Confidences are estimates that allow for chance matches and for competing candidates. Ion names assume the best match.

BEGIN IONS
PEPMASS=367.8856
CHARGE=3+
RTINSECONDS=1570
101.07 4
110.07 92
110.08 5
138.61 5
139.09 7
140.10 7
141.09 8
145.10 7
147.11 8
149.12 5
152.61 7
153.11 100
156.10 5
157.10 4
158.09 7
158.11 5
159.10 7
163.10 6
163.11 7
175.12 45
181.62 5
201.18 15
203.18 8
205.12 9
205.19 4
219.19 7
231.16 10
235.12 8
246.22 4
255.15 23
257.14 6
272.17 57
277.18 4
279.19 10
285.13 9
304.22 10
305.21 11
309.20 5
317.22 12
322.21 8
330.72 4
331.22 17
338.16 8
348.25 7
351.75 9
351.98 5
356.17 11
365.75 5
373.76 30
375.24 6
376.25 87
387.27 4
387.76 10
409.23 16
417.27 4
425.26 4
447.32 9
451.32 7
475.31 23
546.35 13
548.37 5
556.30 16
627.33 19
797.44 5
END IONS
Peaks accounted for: Imm-H (110.07), y1-NH3 (158.09), y1 (175.12), y3²⁺ (205.12), int. HP (235.12), y2-NH3 (255.15), int. FH-CO (257.14), y2 (272.17), int. FH (285.13), a1 (348.25), int. AFH (356.17), b1 (376.25), y3 (409.23), a2 (447.32), b2 (475.31), b3 (546.35), y4 (556.30), y5 (627.33)
Possible identities:
- (itraq8)-AVAFHPR: 98%
Modified residues: an iTRAQ 8-plex tag on the N-terminus
Molecular formula: C44[13C]7H80N15[15N]O11
Calculated monoisotopic mass: 1100.6398 Da
Bonds covered: 6 of 6
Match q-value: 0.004
Protein match: Ribosome biogenesis protein BOP1 (BOP1, A0A8C2RLL4)
Organism: Capra hircus
Observed mass: 1100.635 Da

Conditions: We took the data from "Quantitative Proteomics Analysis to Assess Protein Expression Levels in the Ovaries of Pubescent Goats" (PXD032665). Organism: Capra hircus. Sample details: strain: Anhui white goat; material: ovary; itraq mix: prepubertal and pubertal ovaries. Enzyme: trypsin. Spectra from Q Exactive HF.